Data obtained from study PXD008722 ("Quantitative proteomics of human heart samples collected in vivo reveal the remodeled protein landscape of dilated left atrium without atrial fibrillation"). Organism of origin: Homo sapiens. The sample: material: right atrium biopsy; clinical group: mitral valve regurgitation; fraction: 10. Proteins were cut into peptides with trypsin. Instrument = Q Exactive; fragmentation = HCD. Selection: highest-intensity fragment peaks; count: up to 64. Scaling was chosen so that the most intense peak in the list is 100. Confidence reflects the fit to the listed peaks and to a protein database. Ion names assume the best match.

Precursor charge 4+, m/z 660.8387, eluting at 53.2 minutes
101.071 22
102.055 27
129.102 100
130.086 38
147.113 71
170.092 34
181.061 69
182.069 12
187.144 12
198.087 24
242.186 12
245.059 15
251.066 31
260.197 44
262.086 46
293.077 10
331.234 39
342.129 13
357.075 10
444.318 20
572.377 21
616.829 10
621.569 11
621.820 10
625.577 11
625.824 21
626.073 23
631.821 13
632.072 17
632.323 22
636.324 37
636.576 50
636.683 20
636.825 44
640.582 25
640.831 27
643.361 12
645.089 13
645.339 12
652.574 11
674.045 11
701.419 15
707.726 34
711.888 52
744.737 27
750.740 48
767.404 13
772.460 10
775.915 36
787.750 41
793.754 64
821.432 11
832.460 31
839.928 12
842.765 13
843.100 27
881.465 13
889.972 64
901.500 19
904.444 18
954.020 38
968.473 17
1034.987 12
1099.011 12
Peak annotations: 101.07 Imm-Q | 102.06 Imm-E | 129.10 y1-H2O | 130.09 y1-NH3 | 147.11 y1 | 198.09 b2-CH4SO | 242.19 y2-H2O | 245.06 b2-NH3 | 260.20 y2 | 262.09 b2 | 331.23 y3 | 444.32 y4 | 572.38 y5 | 632.32 y21⁴⁺ | 643.36 y11²⁺ | 674.05 y17³⁺ | 701.42 y6 | 707.73 y18³⁺ | 711.89 y12²⁺ | 750.74 y19³⁺ | 767.40 y13-NH3²⁺ | 772.46 y7 | 775.92 y13²⁺ | 793.75 y20³⁺ | 832.46 y14²⁺ | 842.77 y21³⁺ | 843.10 y21³⁺ isotope | 881.47 y15-NH3²⁺ | 889.97 y15²⁺ | 901.50 y8 | 954.02 y16²⁺ | 1034.99 b17²⁺ | 1099.01 b18²⁺
Candidates:
1. NM[+15.9949]EQ[+0.9840]TIKDLQHRLDEAEQIALK [0.90]
Elemental formula: C111H186N32O40S
Calculated mass: 2639.3225 Da
Explained intensity: 60%
Backbone bonds with an ion: 19 of 21
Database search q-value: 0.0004
Precursor neutral mass: 2639.326 Da